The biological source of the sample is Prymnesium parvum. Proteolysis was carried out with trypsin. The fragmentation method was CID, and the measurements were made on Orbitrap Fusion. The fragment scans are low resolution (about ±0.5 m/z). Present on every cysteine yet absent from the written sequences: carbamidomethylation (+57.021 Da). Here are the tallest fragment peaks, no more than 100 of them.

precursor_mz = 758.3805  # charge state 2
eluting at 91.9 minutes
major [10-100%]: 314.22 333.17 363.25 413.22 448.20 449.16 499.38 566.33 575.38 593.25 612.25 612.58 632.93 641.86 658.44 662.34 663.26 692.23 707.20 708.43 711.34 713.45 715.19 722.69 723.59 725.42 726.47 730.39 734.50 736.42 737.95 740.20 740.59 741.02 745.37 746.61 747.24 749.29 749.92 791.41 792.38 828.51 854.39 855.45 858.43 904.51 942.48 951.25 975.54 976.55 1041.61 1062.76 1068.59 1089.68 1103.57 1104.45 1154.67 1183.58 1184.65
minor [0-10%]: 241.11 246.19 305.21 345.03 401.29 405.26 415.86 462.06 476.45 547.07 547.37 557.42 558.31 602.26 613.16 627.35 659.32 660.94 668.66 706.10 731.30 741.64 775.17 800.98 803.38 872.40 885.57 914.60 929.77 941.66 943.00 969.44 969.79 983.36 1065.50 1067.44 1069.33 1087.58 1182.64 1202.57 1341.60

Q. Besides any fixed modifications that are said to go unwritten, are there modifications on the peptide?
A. Negative.

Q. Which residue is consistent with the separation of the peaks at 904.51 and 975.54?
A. For a gap of 71.03, the match is alanine (A), with residue mass 71.04.

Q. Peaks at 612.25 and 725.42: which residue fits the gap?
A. Gap of 113.17 observed, consistent with residue mass 113.08 for leucine or isoleucine (L/I).

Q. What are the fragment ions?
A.
m/z 246.19: y2
m/z 333.17: y3
m/z 448.20: y4
m/z 547.37: y5
m/z 662.34: y6
m/z 791.41: y7
m/z 904.51: y8
m/z 975.54: y9
m/z 1103.57: y10
m/z 1202.57: y11
m/z 658.44: y12^2
m/z 314.22: b3
m/z 413.22: b4
m/z 612.25: b6
m/z 725.42: b7
m/z 969.44: b9
m/z 1068.59: b10
m/z 1183.58: b11
m/z 1341.60: b13
m/z 1184.65: y11-18
m/z 708.43: b7-17
m/z 749.29: precursor-18^2
m/z 663.26: y6 13C
m/z 726.47: b7 13C
m/z 792.38: y7 13C
m/z 976.55: y9 13C
m/z 1104.45: y10 13C

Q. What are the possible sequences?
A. AELVQALEDVDSAR (99%)

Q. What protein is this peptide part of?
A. C3H1-type domain-containing protein (AB1Y20_005488, A0AB34J6P6), residues 1768 to 1781.

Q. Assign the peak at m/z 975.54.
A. Identity of m/z 975.54: y9 - the last 9 residues (ALEDVDSAR), charge 1+.

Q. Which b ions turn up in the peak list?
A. b3, b4, b6, b7, b9, b10, b11 and b13.

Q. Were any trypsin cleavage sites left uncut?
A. Zero missed sites.